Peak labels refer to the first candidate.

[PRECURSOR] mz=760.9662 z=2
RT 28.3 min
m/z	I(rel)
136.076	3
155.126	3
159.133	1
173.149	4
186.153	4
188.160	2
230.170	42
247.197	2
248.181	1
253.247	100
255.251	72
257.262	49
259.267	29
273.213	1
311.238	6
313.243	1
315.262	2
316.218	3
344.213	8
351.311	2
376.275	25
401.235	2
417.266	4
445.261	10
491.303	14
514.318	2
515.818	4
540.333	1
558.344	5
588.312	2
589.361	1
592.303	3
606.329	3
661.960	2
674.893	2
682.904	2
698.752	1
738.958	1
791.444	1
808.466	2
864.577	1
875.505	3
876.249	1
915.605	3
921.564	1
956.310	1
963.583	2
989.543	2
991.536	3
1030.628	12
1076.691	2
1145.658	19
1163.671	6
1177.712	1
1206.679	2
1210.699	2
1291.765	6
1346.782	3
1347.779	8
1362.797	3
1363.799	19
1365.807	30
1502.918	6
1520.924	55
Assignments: y1 +K[TMT6plex] = 376.275, y2 +D = 491.303, y3 +D = 606.329, y4 +K[TMT6plex] = 963.583, y6 +TI = 1177.712, y6^2 = 589.361, b1 +[TMT6plex]-N = 344.213, b2 +T = 445.261, b3 +I = 558.344, b4 +K[TMT6plex] = 915.605, b5 +D = 1030.628, b5^2 = 515.818, b6 +D = 1145.658, y3-18 = 588.312, b3-18 = 540.333, a1 = 316.218, a2 = 417.266, p = 1520.924, whole tag = 230.170
Candidates, best first:
  [TMT6plex]-NTIK[TMT6plex]DDK[TMT6plex] - very strong
Mods: a TMT 6/10/11-plex tag on the N-terminus, a TMT 6/10/11-plex tag on K4 and a TMT 6/10/11-plex tag on K7 | Precursor mass error: +0.0 ppm | Matched intensity: 35% | Cleavages seen: 6 of 6 | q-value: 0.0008 | Precursor neutral mass: 1519.918 Da | Order not shown by the fragments: none

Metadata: Organism: Lathyrus oleraceus subsp. oleraceus. The sample: material: seed protein isolate. Proteolysis: trypsin. The peptides were measured on Q Exactive.